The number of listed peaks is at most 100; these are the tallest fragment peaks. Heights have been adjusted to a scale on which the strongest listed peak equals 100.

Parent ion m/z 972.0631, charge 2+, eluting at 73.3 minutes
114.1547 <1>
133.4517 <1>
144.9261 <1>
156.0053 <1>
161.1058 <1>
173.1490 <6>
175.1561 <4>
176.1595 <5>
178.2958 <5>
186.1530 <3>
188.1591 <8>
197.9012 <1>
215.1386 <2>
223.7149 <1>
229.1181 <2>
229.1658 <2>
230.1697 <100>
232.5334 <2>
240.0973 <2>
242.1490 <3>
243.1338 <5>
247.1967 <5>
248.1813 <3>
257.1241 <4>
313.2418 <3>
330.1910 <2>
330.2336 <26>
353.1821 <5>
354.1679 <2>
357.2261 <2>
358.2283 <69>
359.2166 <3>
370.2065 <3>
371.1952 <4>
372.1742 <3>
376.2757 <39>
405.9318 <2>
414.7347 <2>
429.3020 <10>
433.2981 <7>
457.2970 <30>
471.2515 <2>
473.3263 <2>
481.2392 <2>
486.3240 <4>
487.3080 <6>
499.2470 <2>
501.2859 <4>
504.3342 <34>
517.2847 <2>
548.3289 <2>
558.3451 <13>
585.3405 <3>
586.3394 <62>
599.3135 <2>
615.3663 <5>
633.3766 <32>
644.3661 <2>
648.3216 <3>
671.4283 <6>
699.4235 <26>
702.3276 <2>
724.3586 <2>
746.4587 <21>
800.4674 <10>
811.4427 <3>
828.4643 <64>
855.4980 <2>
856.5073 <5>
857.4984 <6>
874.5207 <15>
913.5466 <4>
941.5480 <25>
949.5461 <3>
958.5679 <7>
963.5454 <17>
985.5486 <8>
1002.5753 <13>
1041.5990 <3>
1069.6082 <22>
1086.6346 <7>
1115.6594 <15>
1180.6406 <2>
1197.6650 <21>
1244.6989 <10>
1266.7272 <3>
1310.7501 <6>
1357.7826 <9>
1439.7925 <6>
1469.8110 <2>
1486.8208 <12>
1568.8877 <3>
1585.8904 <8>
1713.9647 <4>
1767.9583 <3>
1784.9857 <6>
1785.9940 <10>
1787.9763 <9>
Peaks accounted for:
230.17	intact tag
358.23	b1
828.46	b5
586.34	b3
376.28	y1
504.33	y2
633.38	y3
457.30	b2
699.42	b4
330.23	a1
941.55	b6
1069.61	b7
1197.67	b8
746.46	y4
963.55	precursor-NH3²⁺
1115.66	y7
874.52	y5
1002.58	y6
1486.82	y10
1244.70	y8
800.47	a5
429.30	a2
1357.78	y9
1585.89	y11
985.55	y6-NH3
1310.75	b9
487.31	y2-NH3
1439.79	b10
857.50	y5-NH3
671.43	a4
243.13	EL internal
615.37	y3-H2O
353.18	ELQ-H2O internal
856.51	y5-H2O
486.32	y2-H2O
371.20	ELQ internal
257.12	QQ internal
242.15	LQ internal
372.17	ELE internal
370.21	LQQ internal
811.44	b5-NH3
499.25	ELQQ internal
1180.64	b8-NH3
354.17	ELE-H2O internal
1469.81	y10-NH3
215.14	EL-CO internal
229.12	VE internal
Leading candidate: [TMT6plex]-QVELELQQIEQK[TMT6plex] (confidence 0.99)
Mods: a TMT 6/10/11-plex tag on the N-terminus and a TMT 6/10/11-plex tag on K12 | Error: -1.3 ppm | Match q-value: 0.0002 | Measured neutral mass: 1942.112 Da | Stretches of unproven order: none

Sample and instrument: Species in the dataset: Homo sapiens and Mus musculus. Sample details: method: TMT isobaric labelling, high pH reversed-phase fractionation, nanoLC-MS/MS DDA; fraction: fraction 10. Cleaved with trypsin. Fragmentation = HCD.